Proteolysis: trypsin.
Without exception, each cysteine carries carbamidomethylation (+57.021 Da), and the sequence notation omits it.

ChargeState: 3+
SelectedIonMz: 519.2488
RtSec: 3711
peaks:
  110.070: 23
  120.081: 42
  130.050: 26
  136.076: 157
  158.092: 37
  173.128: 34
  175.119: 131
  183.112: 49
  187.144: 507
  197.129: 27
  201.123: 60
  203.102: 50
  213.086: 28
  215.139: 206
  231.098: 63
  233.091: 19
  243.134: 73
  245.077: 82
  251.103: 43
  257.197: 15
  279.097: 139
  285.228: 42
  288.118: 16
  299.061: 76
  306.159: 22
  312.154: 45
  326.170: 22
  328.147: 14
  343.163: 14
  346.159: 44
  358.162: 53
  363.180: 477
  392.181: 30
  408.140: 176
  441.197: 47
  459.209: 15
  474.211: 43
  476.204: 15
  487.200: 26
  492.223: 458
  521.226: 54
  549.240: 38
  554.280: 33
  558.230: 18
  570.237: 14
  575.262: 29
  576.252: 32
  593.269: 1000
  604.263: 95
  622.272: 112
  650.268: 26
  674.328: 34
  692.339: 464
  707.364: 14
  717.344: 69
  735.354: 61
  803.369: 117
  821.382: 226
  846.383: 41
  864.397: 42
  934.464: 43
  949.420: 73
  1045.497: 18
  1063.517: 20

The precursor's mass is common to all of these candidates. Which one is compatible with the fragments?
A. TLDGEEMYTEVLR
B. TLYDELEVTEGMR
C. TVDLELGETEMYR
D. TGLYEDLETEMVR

B

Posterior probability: 99%
Peak assignments: 136.076 = immonium Y | 158.092 = y1-NH3 | 173.128 = internal VT-CO | 175.119 = y1 | 183.112 = internal VT-H2O | 187.144 = a2 | 197.129 = b2-H2O | 201.123 = internal VT | 203.102 = internal TE-CO | 213.086 = internal TE-H2O | 215.139 = b2 | 231.098 = internal TE | 243.134 = internal EL | 245.077 = internal DE | 251.103 = internal YD-CO | 279.097 = internal YD | 288.118 = internal TEG | 306.159 = y2 | 358.162 = internal DEL | 363.180 = y3 | 392.181 = internal LYD | 408.140 = internal YDE | 459.209 = internal EVTE | 474.211 = y4-H2O | 487.200 = internal DELE | 492.223 = y4 | 521.226 = internal LYDE | 575.262 = y5-H2O | 593.269 = y5 | 604.263 = b5-H2O | 622.272 = b5 | 674.328 = y6-H2O | 692.339 = y6 | 707.364 = a6 | 717.344 = b6-H2O | 735.354 = b6 | 803.369 = y7-H2O | 821.382 = y7 | 846.383 = b7-H2O | 864.397 = b7 | 934.464 = y8 | 1045.497 = y9-H2O | 1063.517 = y9